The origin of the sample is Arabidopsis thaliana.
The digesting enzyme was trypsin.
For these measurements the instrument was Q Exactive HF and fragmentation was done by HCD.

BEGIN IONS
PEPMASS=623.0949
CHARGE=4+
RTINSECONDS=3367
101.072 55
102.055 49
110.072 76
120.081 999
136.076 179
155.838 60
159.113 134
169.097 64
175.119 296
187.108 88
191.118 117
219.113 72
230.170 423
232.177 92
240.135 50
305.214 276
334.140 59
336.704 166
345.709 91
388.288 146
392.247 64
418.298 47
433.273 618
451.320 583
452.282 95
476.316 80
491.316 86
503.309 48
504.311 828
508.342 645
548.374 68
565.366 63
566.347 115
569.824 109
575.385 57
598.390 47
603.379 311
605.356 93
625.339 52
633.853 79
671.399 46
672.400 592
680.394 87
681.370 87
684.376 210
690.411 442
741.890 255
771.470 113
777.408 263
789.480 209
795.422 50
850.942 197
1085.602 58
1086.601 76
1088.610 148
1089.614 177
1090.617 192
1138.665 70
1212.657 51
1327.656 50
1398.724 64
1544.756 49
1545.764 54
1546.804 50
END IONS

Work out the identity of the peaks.
175.119 y1, 569.824 y7(2+), 633.853 y8(2+), 684.376 y9(2+), 741.890 y10(2+), 777.408 y11(2+), 850.942 y12(2+), 433.273 b1, 504.311 b2, 603.379 b3, 690.411 b4, 789.480 b5, 625.339 y8-NH3(2+), 672.400 b4-H2O, 771.470 b5-H2O, 476.316 a2, 575.385 a3, 159.113 VS-CO internal, 169.097 VS-H2O internal, 187.108 VS internal, 191.118 FA-CO internal, 219.113 FA internal, 334.140 FAD internal, 101.072 Imm-Q, 102.055 Imm-E, 120.081 Imm-F, 305.214 cleaved tag

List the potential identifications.
  [TMTpro]-QAVSVFADTQSSEIK[TMTpro]DR (0.99)